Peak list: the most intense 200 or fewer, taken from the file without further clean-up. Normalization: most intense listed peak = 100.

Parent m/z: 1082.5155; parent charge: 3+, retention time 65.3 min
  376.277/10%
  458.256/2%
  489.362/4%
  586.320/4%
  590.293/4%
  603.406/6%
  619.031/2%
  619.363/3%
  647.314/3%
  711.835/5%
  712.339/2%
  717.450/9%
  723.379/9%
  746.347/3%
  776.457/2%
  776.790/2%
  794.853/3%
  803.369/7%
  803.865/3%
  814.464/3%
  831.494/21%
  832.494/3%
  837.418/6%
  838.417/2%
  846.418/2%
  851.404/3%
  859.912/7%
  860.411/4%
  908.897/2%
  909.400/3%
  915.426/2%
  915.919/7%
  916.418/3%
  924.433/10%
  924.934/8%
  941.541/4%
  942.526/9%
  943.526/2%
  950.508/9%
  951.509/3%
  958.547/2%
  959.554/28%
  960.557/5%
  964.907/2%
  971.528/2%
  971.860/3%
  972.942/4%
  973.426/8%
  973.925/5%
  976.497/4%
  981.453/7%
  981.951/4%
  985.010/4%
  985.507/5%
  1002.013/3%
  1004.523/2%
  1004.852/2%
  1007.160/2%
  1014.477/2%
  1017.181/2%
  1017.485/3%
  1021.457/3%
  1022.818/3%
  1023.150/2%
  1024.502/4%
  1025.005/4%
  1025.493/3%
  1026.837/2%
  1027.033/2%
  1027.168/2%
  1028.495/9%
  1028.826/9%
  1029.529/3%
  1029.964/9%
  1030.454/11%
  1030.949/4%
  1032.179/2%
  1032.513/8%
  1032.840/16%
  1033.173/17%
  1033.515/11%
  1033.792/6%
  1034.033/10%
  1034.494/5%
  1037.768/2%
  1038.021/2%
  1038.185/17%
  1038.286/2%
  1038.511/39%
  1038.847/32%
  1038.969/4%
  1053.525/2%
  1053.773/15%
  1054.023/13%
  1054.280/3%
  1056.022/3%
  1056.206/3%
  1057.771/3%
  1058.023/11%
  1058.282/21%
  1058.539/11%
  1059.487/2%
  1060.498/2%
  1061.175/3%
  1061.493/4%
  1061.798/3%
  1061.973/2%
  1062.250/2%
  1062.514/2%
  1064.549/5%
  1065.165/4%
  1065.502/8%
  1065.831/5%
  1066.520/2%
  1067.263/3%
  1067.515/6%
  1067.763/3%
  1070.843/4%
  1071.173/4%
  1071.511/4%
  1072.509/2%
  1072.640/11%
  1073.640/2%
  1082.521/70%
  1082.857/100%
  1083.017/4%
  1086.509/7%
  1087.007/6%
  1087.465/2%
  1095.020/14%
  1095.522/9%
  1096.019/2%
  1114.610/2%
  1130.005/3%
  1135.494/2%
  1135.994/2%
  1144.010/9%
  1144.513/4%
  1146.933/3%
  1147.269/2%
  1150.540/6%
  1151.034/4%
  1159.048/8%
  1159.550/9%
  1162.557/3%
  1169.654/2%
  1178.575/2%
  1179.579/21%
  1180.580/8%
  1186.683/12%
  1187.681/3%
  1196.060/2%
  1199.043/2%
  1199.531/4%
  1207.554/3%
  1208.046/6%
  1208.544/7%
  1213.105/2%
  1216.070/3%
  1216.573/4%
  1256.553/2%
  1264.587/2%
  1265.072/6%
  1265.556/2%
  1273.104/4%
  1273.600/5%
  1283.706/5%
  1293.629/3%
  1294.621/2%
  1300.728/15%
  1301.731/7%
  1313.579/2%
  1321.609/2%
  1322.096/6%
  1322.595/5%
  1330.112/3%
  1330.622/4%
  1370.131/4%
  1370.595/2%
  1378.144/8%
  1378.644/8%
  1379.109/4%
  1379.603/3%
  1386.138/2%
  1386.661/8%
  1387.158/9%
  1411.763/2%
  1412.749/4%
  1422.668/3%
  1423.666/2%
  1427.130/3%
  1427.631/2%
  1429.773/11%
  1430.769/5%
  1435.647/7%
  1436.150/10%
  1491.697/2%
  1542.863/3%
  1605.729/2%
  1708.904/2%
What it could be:
  [TMT6plex]-NNQHNLNDNES[Phospho]NLENNIQNNNIK[TMT6plex] - confident
Modified residues: a TMT 6/10/11-plex tag on the N-terminus, phosphorylation on S11 and a TMT 6/10/11-plex tag on K23; Chemical formula: C123[13C]8H212N41[15N]2O51P; Error: -0.5 ppm; Intensity explained: 58%; Protein's organism: Plasmodium falciparum; Stretches of unproven order: N1-N2, S11-N12
Peak identities:
- y1, 376.277
- b2, 458.256
- y2, 489.362
- b3, 586.320
- b8^2, 590.293
- y3, 603.406
- b9^2, 647.314
- b10^2, 711.835
- b10^2 iso1, 712.339
- y4, 717.450
- b4, 723.379
- b11-H3PO4^2, 746.347
- b12-H3PO4^2, 803.369
- b12-H3PO4^2 iso1, 803.865
- y5-NH3, 814.464
- y5, 831.494
- y5 iso1, 832.494
- b5, 837.418
- b5 iso1, 838.417
- b13-H3PO4^2, 859.912
- b13-H3PO4^2 iso1, 860.411
- b13^2, 908.897
- b13^2 iso1, 909.400
- b14-H3PO4^2, 924.433
- b14-H3PO4^2 iso1, 924.934
- y6-NH3, 942.526
- y6-NH3 iso1, 943.526
- b6, 950.508
- b6 iso1, 951.509
- y6, 959.554
- y6 iso1, 960.557
- b14-NH3^2, 964.907
- b14^2, 973.426
- b14^2 iso1, 973.925
- b15-H3PO4^2, 981.453
- b15-H3PO4^2 iso1, 981.951
- y15-H3PO4^2, 985.010
- y15-H3PO4^2 iso1, 985.507
- y15-NH3^2, 1025.493
- b7, 1064.549
- y7, 1072.640
- y7 iso1, 1073.640
- prec^3, 1082.521
- prec^3 iso1, 1082.857
- b16^2, 1087.465
- b17-H3PO4^2, 1095.020
- b17-H3PO4^2 iso1, 1095.522
- b17-H3PO4^2 iso2, 1096.019
- b17-NH3^2, 1135.494
- b17-NH3^2 iso1, 1135.994
- b17^2, 1144.010
- b17^2 iso1, 1144.513
- b18-H3PO4^2, 1159.048
- b18-H3PO4^2 iso1, 1159.550
- b8-NH3, 1162.557
- y8-NH3, 1169.654
- b8, 1179.579
- b8 iso1, 1180.580
- y8, 1186.683
- y8 iso1, 1187.681
- y18-H2O^2, 1196.060
- b18-H2O^2, 1199.043
- b18-NH3^2, 1199.531
- b18^2, 1208.046
- b18^2 iso1, 1208.544
- y19-H3PO4^2, 1213.105
- b19-H3PO4^2, 1216.070
- b19-H3PO4^2 iso1, 1216.573
- b19-NH3^2, 1256.553
- b19^2, 1265.072
- b20-H3PO4^2, 1273.104
- b20-H3PO4^2 iso1, 1273.600
- y9-NH3, 1283.706
- b9, 1293.629
- b9 iso1, 1294.621
- y9, 1300.728
- y9 iso1, 1301.731
- b20-NH3^2, 1313.579
- y20-H2O^2, 1321.609
- b20^2, 1322.096
- b20^2 iso1, 1322.595
- b21-H3PO4^2, 1330.112
- b21-H3PO4^2 iso1, 1330.622
- b21-NH3^2, 1370.595
- b21^2, 1379.109
- b21^2 iso1, 1379.603
- y21-NH3^2, 1386.138
- b22-H3PO4^2, 1386.661
- b22-H3PO4^2 iso1, 1387.158
- y10-H2O, 1411.763
- y10-NH3, 1412.749
- b10, 1422.668
- b10 iso1, 1423.666
- b22-NH3^2, 1427.130
- b22-NH3^2 iso1, 1427.631
- y10, 1429.773
- y10 iso1, 1430.769
- b22^2, 1435.647
- b22^2 iso1, 1436.150
- b11-H3PO4, 1491.697
- y11, 1542.863
- b12-H3PO4, 1605.729

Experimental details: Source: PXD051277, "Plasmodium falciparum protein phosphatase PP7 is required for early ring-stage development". The sample was obtained from Plasmodium falciparum 3D7. The sample: strain: 3D7 DiCre PP7-HA:loxP; material: schizonts (saponin-lysed parasite pellet); medium: RPMI 1640 with Albumax II in human erythrocytes; extract: SMOAC phosphopeptide enrichment, basic reversed-phase fractionation; tmt channels: vehicle (DMSO) vs rapamycin-induced PP7 disruption, 5 each; fraction: fraction 4. Protease: trypsin. Mass spectrometer: Orbitrap Eclipse. Fragmentation method: CID.